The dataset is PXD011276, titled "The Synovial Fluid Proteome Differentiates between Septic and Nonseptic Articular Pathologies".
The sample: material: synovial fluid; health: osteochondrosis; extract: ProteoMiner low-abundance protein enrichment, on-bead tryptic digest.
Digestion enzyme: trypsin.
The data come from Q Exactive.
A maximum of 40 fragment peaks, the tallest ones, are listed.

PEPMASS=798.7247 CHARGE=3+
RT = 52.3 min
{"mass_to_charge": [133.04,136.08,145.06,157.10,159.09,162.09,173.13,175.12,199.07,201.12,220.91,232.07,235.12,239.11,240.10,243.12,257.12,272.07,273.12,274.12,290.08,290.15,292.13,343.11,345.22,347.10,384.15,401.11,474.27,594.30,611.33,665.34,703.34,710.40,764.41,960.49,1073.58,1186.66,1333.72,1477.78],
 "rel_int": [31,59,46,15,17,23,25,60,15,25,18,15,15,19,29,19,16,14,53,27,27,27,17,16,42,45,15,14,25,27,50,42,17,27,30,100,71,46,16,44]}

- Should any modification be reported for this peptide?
  Yes. Reportable: carbamidomethylation on C6.

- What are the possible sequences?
  SGQQAC[Carbamidomethyl]EGVGSFLLYSVHEGIR
Probability: 99%

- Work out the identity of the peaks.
  133.04  C(cam) immonium
136.08  Y immonium
145.06  b2
157.10  internal GV
175.12  y1
232.07  internal AC[Carbamidomethyl]
257.12  internal QQ
272.07  internal C[Carbamidomethyl]E-H2O
273.12  b3
274.12  internal GSF-H2O
290.08  internal C[Carbamidomethyl]E
292.13  internal GSF
345.22  y3
347.10  internal C[Carbamidomethyl]EG
384.15  b4-NH3
474.27  y4
594.30  y5-NH3
611.33  y5
710.40  y6
960.49  y8
1073.58  y9
1186.66  y10
1333.72  y11
1477.78  y13